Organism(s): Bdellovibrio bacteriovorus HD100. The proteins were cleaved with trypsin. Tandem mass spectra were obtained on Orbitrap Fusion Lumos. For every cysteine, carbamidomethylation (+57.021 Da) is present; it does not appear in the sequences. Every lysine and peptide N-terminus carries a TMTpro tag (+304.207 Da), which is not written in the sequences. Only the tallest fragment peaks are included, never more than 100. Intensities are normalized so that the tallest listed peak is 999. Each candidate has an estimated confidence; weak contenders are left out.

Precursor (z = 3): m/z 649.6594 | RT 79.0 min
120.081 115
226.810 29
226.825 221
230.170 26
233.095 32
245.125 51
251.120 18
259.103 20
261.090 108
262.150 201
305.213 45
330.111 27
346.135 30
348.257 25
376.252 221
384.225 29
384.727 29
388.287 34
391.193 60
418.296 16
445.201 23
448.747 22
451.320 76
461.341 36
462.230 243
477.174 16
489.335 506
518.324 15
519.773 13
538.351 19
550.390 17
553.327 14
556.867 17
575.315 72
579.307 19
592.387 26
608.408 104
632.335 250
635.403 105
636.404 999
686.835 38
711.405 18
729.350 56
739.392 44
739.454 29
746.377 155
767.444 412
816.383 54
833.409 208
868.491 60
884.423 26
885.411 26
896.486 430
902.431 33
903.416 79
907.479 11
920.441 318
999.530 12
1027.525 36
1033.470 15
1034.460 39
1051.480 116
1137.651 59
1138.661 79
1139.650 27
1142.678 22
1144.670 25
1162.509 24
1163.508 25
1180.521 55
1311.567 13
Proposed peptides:
- ALFMEMSSNGIAESR: 0.99
Chemical formula: C76[13C]7H136N20[15N]2O27S2; Calculated mass: 1945.9562 Da; Share of listed intensity explained: 82%; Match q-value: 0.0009; Source protein: Guanosine monophosphate reductase (B9G79_10140, A0A1Z3N8V4); Position in protein: 326-340; Species: Bdellovibrio bacteriovorus; Observed mass: 1945.956 Da; Order not fixed by the main ion series: S14-R15
Fragment annotation:
120.081: imm F
233.095: ME-CO internal
245.125: y2-NH3+
259.103: SNG internal
261.090: ME internal
262.150: y2+
305.213: intact tag
346.135: SSNG internal
348.257: a1+
376.252: b1+
391.193: y3+
445.201: y4-NH3+
461.341: a2+
462.230: y4+
489.335: b2+
575.315: y5+
608.408: a3+
632.335: y6+
636.404: b3+
729.350: y7-NH3+
739.454: a4+
746.377: y7+
767.444: b4+
816.383: y8-NH3+
833.409: y8+
868.491: a5+
896.486: b5+
902.431: y9-H2O+
903.416: y9-NH3+
920.441: y9+
999.530: a6+
1027.525: b6+
1033.470: y10-H2O+
1034.460: y10-NH3+
1051.480: y10+
1162.509: y11-H2O+
1163.508: y11-NH3+
1180.521: y11+
1311.567: y12+